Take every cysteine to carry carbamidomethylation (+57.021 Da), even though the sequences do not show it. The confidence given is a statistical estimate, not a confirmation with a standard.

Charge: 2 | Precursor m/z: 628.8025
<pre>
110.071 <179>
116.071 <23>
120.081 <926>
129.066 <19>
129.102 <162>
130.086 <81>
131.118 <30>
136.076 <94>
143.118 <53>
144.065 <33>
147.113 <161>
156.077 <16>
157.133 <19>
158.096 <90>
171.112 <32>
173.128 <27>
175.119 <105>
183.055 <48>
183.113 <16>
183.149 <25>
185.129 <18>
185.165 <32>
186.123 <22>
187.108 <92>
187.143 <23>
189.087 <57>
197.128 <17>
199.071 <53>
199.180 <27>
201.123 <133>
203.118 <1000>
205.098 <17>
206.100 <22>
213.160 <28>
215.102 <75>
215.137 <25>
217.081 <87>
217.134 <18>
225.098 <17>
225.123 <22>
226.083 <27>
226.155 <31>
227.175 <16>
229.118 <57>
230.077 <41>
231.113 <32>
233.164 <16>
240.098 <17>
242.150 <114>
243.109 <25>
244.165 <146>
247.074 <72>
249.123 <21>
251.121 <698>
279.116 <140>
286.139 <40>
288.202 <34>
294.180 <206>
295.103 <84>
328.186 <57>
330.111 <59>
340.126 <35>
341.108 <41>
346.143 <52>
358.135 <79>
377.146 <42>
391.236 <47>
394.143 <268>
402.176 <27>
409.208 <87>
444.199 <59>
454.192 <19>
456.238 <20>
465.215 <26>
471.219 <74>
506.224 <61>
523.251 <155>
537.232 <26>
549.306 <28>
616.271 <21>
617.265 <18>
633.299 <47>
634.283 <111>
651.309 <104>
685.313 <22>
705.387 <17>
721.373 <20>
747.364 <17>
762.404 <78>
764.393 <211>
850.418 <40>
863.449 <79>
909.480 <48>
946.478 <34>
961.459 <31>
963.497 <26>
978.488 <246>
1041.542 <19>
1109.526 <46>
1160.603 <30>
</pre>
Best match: FMDVLQNDFK (very high)
Chemical formula: C57H85N13O17S
Monoisotopic mass: 1255.5907 Da
Matched intensity: 55%
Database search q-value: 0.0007
Stretches of unproven order: none
Explained peaks:
m/z 120.08: imm F
m/z 129.10: y1-18
m/z 130.09: y1-17
m/z 147.11: y1
m/z 185.17: internal-VL-28
m/z 187.11: internal-DV-28
m/z 213.16: internal-VL
m/z 215.10: internal-DV
m/z 230.08: internal-ND
m/z 242.15: internal-LQ
m/z 243.11: internal-QN
m/z 247.07: internal-MD
m/z 251.12: a2
m/z 279.12: b2
m/z 294.18: y2
m/z 328.19: internal-DVL
m/z 346.14: internal-MDV
m/z 358.14: internal-QND
m/z 377.15: internal-NDF
m/z 394.14: b3
m/z 409.21: y3
m/z 471.22: internal-LQND
m/z 506.22: y4-17
m/z 523.25: y4
m/z 633.30: y5-18
m/z 634.28: y5-17
m/z 651.31: y5
m/z 747.36: y6-17
m/z 764.39: y6
m/z 961.46: y8-17
m/z 978.49: y8
m/z 1109.53: y9

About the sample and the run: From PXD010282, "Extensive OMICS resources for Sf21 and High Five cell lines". Species in the dataset: Spodoptera frugiperda and Trichoplusia ni. Conditions of this sample: strain: Sf21; material: cells; extract: tryptic peptides, high pH reversed-phase prefractionated; method: MaxQuant Andromeda peak list, HCD FTMS. The digest was prepared with trypsin. These are deconvoluted peaks, so an ion of higher charge, the precursor included, can appear at its 1+ m/z.